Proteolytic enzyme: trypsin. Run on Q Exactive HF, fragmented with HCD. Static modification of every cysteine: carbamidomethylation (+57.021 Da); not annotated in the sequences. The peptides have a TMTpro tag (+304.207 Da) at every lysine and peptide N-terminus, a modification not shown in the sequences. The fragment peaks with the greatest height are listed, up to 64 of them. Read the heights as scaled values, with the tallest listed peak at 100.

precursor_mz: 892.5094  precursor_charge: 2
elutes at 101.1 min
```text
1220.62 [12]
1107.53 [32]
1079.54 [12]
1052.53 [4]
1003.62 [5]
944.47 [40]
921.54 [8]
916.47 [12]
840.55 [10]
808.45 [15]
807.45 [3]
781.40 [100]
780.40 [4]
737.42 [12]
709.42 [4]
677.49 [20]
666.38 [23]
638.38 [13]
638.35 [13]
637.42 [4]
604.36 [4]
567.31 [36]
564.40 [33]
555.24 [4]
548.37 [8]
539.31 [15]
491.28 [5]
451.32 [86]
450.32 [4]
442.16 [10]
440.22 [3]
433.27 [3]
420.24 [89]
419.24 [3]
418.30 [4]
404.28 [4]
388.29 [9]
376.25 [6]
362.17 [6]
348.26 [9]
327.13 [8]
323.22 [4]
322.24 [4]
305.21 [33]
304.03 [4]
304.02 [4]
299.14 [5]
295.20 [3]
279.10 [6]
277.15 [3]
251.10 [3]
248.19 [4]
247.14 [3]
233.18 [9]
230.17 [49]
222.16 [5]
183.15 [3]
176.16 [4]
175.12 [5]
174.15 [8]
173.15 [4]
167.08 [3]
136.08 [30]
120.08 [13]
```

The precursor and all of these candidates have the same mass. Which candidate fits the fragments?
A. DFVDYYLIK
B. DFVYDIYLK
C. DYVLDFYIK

Select A (DFVDYYLIK). Matched b and y ions stand at 12 for A, 8 for B and 4 for C.

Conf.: 99%
Identified fragments: immonium F (120.08) | immonium Y (136.08) | int FV (247.14) | int DY-CO (251.10) | int YL (277.15) | int DY (279.10) | int YY-CO (299.14) | tag ion (305.21) | int YY (327.13) | int FVD (362.17) | b1 (420.24) | int YYL (440.22) | int DYY (442.16) | y1 (451.32) | a2 (539.31) | int DYYL (555.24) | y2 (564.40) | b2 (567.31) | a3 (638.38) | b3 (666.38) | y3 (677.49) | b4 (781.40) | y4 (840.55) | a5 (916.47) | b5 (944.47) | y5 (1003.62) | a6 (1079.54) | b6 (1107.53) | b7 (1220.62)
Looks chimeric with: DAFVAIVQSVK, 2+, precursor 893.04. Ions: b2 (491.28) | y3 (637.42) | b3 (638.35) | b4 (737.42) | b5 (808.45) | b6 (921.54)